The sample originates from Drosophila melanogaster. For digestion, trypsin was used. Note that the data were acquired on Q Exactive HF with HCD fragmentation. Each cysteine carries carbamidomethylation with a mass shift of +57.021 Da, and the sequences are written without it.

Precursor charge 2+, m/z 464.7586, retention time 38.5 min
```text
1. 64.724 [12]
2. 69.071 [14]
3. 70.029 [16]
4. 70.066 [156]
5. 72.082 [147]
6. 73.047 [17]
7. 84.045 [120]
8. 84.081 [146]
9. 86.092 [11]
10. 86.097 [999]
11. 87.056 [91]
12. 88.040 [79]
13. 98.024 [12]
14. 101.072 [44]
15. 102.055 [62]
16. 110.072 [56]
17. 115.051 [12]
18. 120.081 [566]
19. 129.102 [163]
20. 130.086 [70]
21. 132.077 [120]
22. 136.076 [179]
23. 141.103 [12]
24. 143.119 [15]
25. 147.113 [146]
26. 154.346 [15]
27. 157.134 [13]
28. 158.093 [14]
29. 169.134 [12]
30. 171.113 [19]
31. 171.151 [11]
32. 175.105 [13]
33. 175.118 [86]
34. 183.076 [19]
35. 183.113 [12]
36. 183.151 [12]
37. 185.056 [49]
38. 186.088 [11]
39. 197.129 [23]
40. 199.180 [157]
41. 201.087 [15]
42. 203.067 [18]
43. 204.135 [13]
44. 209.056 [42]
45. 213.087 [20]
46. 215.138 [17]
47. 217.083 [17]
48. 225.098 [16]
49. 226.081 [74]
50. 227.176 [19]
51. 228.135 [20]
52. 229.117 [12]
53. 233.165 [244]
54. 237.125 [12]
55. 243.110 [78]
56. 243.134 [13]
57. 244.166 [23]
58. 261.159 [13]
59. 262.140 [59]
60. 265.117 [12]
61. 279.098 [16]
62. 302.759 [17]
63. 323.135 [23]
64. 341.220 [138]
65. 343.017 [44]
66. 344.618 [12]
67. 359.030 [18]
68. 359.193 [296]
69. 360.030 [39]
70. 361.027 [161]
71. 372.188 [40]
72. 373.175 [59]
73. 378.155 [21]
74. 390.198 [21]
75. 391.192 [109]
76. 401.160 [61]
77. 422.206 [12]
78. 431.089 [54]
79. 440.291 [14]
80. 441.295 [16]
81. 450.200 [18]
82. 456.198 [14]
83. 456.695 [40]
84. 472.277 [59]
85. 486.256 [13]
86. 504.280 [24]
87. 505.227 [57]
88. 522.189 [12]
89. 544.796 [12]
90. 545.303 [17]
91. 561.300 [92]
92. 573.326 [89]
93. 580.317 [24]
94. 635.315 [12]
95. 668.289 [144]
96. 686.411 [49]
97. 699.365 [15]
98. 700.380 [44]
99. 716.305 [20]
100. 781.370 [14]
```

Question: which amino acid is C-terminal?
K = lysine.

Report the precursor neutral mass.
A neutral mass of 927.503 Da follows from (m/z − 1.00728) × 2.

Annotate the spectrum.
147.113 y1; 262.140 y2; 359.193 y3; 472.277 y4; 573.326 y5; 686.411 y6; 243.110 b2; 129.102 y1-H2O; 130.086 y1-NH3; 225.098 b2-H2O; 226.081 b2-NH3; 87.056 a1; 70.066 immonium P; 84.045 immonium Q-NH3; 84.081 immonium K-NH3; 86.097 immonium L/I; 88.040 immonium D; 101.072 immonium Q

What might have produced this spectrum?
NQLTLPDK
Posterior probability: 0.99
Alternative assignments: none

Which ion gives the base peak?
The annotation at m/z 86.097 is immonium L/I, which stands for the immonium ion of leucine or isoleucine.